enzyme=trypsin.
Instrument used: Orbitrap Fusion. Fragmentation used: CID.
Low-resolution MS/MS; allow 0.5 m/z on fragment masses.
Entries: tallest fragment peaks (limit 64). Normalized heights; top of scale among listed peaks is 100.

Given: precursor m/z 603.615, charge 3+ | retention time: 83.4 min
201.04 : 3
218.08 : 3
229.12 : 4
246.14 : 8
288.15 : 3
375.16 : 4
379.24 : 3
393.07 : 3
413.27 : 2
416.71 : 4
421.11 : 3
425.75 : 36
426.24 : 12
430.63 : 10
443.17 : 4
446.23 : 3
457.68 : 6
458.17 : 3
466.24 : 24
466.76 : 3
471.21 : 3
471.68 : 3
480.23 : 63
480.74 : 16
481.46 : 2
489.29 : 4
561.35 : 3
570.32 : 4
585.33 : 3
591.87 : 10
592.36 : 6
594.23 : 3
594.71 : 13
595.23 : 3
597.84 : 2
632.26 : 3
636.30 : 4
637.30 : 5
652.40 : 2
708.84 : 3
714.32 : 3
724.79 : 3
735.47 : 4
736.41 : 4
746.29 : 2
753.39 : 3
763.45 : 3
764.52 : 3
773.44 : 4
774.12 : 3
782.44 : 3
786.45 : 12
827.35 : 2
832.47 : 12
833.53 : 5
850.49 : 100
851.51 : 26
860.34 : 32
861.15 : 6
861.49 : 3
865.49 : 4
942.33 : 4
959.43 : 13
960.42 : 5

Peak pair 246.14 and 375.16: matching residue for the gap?
Taking the difference yields 129.02, in agreement with glutamate (E), residue mass 129.04.

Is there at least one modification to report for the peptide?
No reportable modification.

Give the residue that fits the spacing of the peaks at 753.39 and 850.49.
gap=97.10; residue=proline (P); residue mass=97.05

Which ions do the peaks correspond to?
| m/z | ion |
|---|---|
| 489.29 | y4 |
| 652.40 | y5 +Y |
| 753.39 | y6 +T |
| 850.49 | y7 +P |
| 425.75 | y7++ |
| 782.44 | y13++ |
| 246.14 | b2 +NM |
| 375.16 | b3 +E |
| 561.35 | b4 +W |
| 632.26 | b5 +A |
| 746.29 | b6 +N |
| 860.34 | b7 +N |
| 430.63 | b7++ |
| 959.43 | b8 +V |
| 480.23 | b8++ |
| 736.41 | y6-NH3 |
| 832.47 | y7-H2O |
| 466.24 | y8-H2O++ |
| 229.12 | b2-NH3 |
| 218.08 | a2 |
| 833.53 | y7-H2O 13C |
| 851.51 | y7 13C |
| 861.15 | b7 13C |
| 960.42 | b8 13C |

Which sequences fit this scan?
1) NMEWANNVPTYQVSR, probability 0.99

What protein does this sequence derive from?
Dihydrolipoamide acetyltransferase component of pyruvate dehydrogenase complex (AB1Y20_011740, A0AB34II98), residues 422 to 436.

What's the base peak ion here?
m/z 850.49 = y7; the last 7 residues (PTYQVSR), charge 1+.

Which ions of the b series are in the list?
b2, b3, b4, b5, b6, b7 and b8.

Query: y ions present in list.
y4, y5, y6, y7 and y13.